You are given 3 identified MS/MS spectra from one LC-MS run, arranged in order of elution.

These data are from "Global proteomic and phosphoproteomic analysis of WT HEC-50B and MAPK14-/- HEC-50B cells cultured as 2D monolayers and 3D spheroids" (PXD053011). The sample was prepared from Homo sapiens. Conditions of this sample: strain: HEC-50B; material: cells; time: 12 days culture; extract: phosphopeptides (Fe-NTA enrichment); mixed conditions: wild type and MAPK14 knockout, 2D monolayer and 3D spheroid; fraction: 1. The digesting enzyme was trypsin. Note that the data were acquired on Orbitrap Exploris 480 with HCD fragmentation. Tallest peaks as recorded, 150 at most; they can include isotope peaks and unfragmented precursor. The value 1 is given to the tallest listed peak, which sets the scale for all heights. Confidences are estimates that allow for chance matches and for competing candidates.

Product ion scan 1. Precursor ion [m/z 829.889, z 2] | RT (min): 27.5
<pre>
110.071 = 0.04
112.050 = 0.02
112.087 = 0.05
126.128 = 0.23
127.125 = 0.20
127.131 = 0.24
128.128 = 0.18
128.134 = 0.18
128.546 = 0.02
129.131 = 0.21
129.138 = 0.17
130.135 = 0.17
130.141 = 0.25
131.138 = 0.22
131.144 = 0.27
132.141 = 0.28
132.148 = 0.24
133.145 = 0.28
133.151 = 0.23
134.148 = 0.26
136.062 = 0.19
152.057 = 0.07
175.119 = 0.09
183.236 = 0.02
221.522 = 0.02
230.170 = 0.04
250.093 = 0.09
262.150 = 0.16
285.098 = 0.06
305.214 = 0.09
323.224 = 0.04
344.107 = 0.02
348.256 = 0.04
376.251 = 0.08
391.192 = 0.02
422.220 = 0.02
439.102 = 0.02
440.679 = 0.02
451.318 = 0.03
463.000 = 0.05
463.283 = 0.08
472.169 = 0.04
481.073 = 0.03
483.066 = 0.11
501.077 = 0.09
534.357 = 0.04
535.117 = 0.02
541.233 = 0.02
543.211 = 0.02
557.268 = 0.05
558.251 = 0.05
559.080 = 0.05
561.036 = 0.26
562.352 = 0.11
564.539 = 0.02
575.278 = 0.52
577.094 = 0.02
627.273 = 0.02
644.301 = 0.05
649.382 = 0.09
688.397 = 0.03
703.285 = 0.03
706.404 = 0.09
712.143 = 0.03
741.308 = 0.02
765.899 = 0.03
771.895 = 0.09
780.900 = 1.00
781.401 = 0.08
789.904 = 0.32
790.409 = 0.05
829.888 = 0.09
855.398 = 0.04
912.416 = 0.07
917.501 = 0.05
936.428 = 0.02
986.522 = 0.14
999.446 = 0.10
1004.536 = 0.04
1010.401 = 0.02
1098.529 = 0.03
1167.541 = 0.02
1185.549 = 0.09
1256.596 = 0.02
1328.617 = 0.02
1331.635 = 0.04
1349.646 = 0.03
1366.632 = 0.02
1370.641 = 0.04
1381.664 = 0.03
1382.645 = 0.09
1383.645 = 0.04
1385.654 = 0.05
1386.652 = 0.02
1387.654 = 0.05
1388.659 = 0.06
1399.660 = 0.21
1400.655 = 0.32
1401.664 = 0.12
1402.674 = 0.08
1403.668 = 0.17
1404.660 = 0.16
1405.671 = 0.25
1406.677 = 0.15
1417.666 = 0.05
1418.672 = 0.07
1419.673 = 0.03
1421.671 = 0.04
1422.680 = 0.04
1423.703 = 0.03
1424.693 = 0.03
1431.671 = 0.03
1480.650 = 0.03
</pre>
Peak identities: 112.09 = Imm-R-NH3; 126.13 = reporter ion; 127.13 = reporter ion; 127.13 = reporter ion; 128.13 = reporter ion; 128.13 = reporter ion; 129.13 = reporter ion; 129.14 = reporter ion; 130.14 = reporter ion; 130.14 = reporter ion; 131.14 = reporter ion; 131.14 = reporter ion; 132.14 = reporter ion; 132.15 = reporter ion; 133.15 = reporter ion; 133.15 = reporter ion; 134.15 = reporter ion; 175.12 = y1; 262.15 = y2; 305.21 = whole tag; 348.26 = a1; 376.25 = b1; 391.19 = y3; 463.28 = b2; 534.36 = a3; 557.27 = y5-H2O; 558.25 = y5-NH3; 562.35 = b3; 575.28 = y5; 644.30 = y6-H3PO4; 649.38 = b4; 688.40 = b5-H2O; 706.40 = b5; 780.90 = precursor-H3PO4++; 781.40 = precursor-H3PO4++ isotope; 829.89 = precursor++; 855.40 = y8-H3PO4; 912.42 = y9-H3PO4; 917.50 = b7; 986.52 = b8-H3PO4; 999.45 = y10-H3PO4; 1010.40 = y9; 1185.55 = y12-H3PO4
Candidate sequences: {"[+304.2071]-ASVSGPNS[+79.9663]PSESR": "confident"}

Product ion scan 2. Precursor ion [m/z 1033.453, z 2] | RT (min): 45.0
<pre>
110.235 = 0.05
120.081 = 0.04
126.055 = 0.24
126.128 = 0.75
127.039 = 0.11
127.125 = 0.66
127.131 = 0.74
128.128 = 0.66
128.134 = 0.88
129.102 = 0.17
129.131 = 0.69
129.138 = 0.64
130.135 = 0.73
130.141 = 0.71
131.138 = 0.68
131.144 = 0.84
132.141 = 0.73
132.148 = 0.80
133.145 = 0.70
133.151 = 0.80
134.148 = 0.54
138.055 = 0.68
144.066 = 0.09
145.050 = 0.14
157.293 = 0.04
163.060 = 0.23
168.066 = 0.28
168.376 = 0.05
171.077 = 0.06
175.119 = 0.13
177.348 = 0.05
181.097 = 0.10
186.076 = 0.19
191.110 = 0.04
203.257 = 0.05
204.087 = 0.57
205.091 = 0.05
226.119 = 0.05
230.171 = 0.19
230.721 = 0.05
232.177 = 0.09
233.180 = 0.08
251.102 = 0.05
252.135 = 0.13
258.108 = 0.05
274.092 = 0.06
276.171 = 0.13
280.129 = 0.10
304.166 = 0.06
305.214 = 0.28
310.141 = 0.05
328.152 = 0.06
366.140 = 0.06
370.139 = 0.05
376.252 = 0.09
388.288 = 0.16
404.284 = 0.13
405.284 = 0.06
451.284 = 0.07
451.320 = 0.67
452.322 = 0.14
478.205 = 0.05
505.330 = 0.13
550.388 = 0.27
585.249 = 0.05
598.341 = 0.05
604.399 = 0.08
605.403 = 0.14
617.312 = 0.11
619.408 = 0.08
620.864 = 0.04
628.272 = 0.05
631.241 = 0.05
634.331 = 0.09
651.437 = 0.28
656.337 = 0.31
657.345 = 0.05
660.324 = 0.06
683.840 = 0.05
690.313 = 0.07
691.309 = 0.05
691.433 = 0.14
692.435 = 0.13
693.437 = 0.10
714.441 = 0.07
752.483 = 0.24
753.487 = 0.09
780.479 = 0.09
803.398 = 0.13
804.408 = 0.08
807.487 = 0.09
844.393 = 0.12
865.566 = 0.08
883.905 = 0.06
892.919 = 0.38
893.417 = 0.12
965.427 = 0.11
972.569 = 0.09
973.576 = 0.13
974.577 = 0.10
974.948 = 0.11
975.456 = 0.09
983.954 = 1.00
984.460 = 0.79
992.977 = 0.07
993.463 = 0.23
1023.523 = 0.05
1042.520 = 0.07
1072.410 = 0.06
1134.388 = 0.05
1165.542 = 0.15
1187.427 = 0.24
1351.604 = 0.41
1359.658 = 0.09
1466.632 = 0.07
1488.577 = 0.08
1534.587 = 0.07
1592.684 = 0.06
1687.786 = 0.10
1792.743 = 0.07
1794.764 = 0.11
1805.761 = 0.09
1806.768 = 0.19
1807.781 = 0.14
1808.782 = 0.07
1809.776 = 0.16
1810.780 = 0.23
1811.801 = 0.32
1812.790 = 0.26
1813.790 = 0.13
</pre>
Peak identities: 120.08 = Imm-F; 126.13 = reporter ion; 127.13 = reporter ion; 127.13 = reporter ion; 128.13 = reporter ion; 128.13 = reporter ion; 129.13 = reporter ion; 129.14 = reporter ion; 130.14 = reporter ion; 130.14 = reporter ion; 131.14 = reporter ion; 131.14 = reporter ion; 132.14 = reporter ion; 132.15 = reporter ion; 133.15 = reporter ion; 133.15 = reporter ion; 134.15 = reporter ion; 175.12 = y1; 305.21 = whole tag; 376.25 = b1; 634.33 = y5; 965.43 = y8; 1165.54 = y10; 1351.60 = y12; 1466.63 = y13; 1592.68 = y15-H3PO4
Candidate sequences: {"[+304.2071]-AGS[+79.9663]DGESIGNC[+57.0215]PFSQR": "fairly confident"}

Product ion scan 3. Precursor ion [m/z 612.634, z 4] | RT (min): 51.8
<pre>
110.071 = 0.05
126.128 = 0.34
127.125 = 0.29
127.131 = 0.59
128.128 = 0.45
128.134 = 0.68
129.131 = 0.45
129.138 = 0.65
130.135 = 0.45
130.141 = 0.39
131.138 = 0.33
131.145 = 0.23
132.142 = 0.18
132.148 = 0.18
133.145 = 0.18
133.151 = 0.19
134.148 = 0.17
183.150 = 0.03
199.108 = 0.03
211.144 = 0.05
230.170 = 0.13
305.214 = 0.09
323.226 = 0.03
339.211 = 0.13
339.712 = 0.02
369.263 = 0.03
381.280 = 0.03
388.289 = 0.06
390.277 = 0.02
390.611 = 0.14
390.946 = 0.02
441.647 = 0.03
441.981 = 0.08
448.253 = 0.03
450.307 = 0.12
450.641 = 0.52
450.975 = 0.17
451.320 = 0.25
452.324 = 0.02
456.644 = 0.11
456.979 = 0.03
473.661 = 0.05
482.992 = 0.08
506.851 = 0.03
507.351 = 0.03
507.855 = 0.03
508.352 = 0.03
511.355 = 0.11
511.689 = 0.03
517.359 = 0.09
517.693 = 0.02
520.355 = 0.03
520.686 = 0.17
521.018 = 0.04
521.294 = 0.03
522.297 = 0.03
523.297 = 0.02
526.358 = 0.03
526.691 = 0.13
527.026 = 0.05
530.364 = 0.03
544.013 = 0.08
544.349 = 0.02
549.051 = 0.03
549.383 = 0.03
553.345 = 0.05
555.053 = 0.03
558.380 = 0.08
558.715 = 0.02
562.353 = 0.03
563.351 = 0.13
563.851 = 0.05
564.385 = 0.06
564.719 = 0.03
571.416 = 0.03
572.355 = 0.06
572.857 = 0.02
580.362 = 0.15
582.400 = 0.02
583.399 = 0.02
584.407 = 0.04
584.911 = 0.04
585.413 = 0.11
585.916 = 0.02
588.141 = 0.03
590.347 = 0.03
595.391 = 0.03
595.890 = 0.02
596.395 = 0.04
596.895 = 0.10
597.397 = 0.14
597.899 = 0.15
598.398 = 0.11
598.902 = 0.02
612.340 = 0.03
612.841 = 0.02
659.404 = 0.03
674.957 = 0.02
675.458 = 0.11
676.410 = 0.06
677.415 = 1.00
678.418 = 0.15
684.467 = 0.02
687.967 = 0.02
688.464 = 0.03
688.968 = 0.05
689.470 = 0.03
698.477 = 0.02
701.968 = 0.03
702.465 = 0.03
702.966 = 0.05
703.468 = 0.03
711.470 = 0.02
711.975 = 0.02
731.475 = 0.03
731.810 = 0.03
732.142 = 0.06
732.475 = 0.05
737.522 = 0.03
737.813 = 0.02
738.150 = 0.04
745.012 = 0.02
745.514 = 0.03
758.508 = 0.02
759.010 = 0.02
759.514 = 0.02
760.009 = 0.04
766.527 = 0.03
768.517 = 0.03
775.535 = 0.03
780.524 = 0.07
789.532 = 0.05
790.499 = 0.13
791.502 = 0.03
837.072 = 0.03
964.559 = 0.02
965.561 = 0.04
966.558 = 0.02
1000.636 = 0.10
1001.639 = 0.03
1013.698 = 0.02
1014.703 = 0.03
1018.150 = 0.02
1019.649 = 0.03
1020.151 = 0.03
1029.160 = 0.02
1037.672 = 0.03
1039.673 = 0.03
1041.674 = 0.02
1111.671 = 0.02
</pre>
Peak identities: 126.13 = reporter ion; 127.13 = reporter ion; 127.13 = reporter ion; 128.13 = reporter ion; 128.13 = reporter ion; 129.13 = reporter ion; 129.14 = reporter ion; 130.14 = reporter ion; 130.14 = reporter ion; 131.14 = reporter ion; 131.15 = reporter ion; 132.14 = reporter ion; 132.15 = reporter ion; 133.15 = reporter ion; 133.15 = reporter ion; 134.15 = reporter ion; 305.21 = whole tag; 339.21 = y3++; 339.71 = y3++ isotope; 369.26 = b1++; 390.61 = b2+++; 390.95 = b2+++ isotope; 451.32 = y1; 452.32 = y1 isotope; 553.35 = b6+++; 562.35 = y2-H2O; 580.36 = y2; 585.41 = b2++; 585.92 = b2++ isotope; 588.14 = precursor-H3PO4++++; 659.40 = y3-H2O; 675.46 = b4-H3PO4++; 677.42 = y3; 678.42 = y3 isotope; 737.52 = b1; 780.52 = b6-H3PO4++; 790.50 = y4; 791.50 = y4 isotope; 837.07 = b7-H3PO4++; 1000.64 = y6; 1001.64 = y6 isotope
Candidate sequences: {"[+304.2071]-K[+304.2071]K[+304.2071]PT[+79.9663]PIIPEK[+304.2071]": "confident"}